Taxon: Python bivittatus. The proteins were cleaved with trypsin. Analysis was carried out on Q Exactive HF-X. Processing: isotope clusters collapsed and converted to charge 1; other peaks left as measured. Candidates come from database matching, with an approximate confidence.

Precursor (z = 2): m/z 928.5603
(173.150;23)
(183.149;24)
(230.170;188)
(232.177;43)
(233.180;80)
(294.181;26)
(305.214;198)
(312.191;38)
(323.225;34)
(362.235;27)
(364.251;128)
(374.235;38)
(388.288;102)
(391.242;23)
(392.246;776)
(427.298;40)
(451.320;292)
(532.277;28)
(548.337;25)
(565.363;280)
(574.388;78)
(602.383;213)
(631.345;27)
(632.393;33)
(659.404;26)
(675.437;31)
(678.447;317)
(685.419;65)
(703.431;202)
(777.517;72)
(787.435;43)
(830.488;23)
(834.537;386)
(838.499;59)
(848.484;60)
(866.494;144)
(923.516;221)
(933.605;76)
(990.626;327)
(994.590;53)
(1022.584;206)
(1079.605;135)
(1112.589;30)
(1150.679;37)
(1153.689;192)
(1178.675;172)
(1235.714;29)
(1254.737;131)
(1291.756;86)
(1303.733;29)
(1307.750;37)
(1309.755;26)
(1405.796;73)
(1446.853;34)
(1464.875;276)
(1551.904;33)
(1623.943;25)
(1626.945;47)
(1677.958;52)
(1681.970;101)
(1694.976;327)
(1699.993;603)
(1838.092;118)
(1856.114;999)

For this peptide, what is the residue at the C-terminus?
Lysine, K.

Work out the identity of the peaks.
parent 1856.114 | b1 392.246 | y5 834.537 | y7 990.626 | y3 678.447 | y1 451.320 | y2 565.363 | y11 1464.875 | b6 923.516 | b3 602.383 | b7 1022.584 | b4 703.431 | cleaved tag 305.214 | y8 1153.689 | b9 1178.675 | b5 866.494 | b8 1079.605 | y9 1254.737 | a1 364.251 | b10 1291.756 | a3 574.388 | y6 933.605 | b11 1405.796 | y4 777.517 | b4-H2O 685.419 | b5-H2O 848.484 | a5 838.499 | a7 994.590 | internal PLT 312.191 | a9 1150.679 | y11-H2O 1446.853 | a4 675.437 | internal PLTYG 532.277 | internal PLTYGV 631.345 | internal PLT-H2O 294.181 | y2-NH3 548.337

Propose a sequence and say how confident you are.
- [TMTpro]-SPLTYGVGVLNK[TMTpro] - very strong